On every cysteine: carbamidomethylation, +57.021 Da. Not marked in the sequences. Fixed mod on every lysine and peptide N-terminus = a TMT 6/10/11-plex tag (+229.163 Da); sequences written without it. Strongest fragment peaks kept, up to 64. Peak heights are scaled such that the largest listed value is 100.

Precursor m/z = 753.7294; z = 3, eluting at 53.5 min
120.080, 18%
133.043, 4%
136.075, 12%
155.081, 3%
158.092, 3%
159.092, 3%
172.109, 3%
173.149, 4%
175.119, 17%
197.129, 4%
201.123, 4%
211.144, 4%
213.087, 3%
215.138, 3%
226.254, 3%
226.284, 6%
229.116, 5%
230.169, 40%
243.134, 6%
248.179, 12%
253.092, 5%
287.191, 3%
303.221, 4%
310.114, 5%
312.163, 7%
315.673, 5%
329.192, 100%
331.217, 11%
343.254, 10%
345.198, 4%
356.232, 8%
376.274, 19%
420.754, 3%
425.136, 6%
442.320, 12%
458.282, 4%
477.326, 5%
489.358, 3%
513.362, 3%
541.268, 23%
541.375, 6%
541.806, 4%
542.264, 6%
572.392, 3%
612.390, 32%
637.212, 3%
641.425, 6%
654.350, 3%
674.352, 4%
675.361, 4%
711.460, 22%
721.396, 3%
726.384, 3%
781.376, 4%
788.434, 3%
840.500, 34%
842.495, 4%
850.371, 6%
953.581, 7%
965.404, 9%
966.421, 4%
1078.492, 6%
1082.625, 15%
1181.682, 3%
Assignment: TPLAVELEVLDGHDPDPGR - high
Formula: C96[13C]4H160N25[15N]O33
Monoisotopic mass: 2258.1746 Da
Error: -3.6 ppm
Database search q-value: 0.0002
Stretches of unproven order: P2-A4, G12-D14, P15-D16, P17-G18
What each peak is:
| m/z | ion |
|---|---|
| 155.081 | int PG |
| 158.092 | y1-NH3 |
| 175.119 | y1 |
| 201.123 | int VE-CO |
| 211.144 | int PL |
| 213.087 | int DP |
| 215.138 | int EL-CO |
| 229.116 | int VE |
| 230.169 | cleaved tag |
| 243.134 | int EL |
| 253.092 | int HD |
| 303.221 | a1 |
| 310.114 | int DGH |
| 312.163 | y3-NH3 |
| 329.192 | y3 |
| 331.217 | b1 |
| 513.362 | a3 |
| 541.268 | y5 |
| 612.390 | b4 |
| 711.460 | b5 |
| 840.500 | b6 |
| 850.371 | y8 |
| 953.581 | b7 |
| 965.404 | y9 |
| 1078.492 | y10 |
| 1082.625 | b8 |
| 1181.682 | b9 |

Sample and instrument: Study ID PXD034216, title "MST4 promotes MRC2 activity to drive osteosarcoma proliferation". Sample organism: Homo sapiens. Sample conditions: strain: SaOS-2; material: osteosarcoma cells; tmt mix: MST4 overexpression and empty vector control, three replicates each. The peptides come from proteins digested with trypsin. The measurements used Orbitrap Fusion as the mass spectrometer and HCD for fragmentation.